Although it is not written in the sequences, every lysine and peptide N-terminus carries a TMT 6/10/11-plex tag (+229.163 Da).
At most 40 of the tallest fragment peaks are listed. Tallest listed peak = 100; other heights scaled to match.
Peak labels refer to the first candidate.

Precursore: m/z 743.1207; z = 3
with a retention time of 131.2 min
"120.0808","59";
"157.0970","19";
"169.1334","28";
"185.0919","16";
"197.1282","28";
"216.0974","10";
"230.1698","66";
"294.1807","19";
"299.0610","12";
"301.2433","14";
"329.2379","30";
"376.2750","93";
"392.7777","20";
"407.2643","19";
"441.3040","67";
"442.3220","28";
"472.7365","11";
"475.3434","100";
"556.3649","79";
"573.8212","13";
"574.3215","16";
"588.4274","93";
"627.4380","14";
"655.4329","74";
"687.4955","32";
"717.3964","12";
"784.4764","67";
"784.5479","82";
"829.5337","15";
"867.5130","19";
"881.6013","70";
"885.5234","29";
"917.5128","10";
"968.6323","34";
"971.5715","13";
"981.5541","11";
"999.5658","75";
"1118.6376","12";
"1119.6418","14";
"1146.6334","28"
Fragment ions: [(376.2750, "y1"), (475.3434, "y2"), (588.4274, "y3"), (687.4955, "y4"), (784.5479, "y5"), (392.7777, "y5^2"), (881.6013, "y6"), (441.3040, "y6^2"), (968.6323, "y7"), (329.2379, "b1"), (442.3220, "b2"), (556.3649, "b3"), (655.4329, "b4"), (784.4764, "b5"), (885.5234, "b6"), (999.5658, "b7"), (1146.6334, "b8"), (867.5130, "b6-H2O"), (981.5541, "b7-H2O"), (301.2433, "a1"), (627.4380, "a4"), (971.5715, "a7"), (1118.6376, "a8"), (157.0970, "internal SP-CO"), (169.1334, "internal PV-CO"), (185.0919, "internal SP"), (197.1282, "internal PV"), (216.0974, "internal TN"), (294.1807, "internal PPV"), (407.2643, "internal PPVI"), (120.0808, "imm F"), (230.1698, "cleaved tag"), (1119.6418, "a8 iso1")]
Top hit: VLNVETNFISPPVIVK
Assignment confidence: secure
Modified residues: only the fixed ones
Formula: C99[13C]8H177N21[15N]2O27
Monoisotopic mass: 2226.3393 Da
Mass error: +0.4 ppm
Matched intensity: 94%
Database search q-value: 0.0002
Measured neutral mass: 2226.340 Da

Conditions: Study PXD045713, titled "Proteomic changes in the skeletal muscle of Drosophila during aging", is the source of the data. Origin (species): Drosophila melanogaster. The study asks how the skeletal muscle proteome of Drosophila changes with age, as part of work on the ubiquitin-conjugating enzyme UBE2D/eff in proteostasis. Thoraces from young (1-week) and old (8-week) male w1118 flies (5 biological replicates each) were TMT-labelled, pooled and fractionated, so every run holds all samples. Conditions of this sample: run type: fraction series; strain: w1118; material: thorax (skeletal muscle), male; mixed conditions: age 1 week and 8 weeks; fraction: 8. Enzyme used for proteolysis: trypsin. Data were collected with HCD fragmentation on Orbitrap Fusion.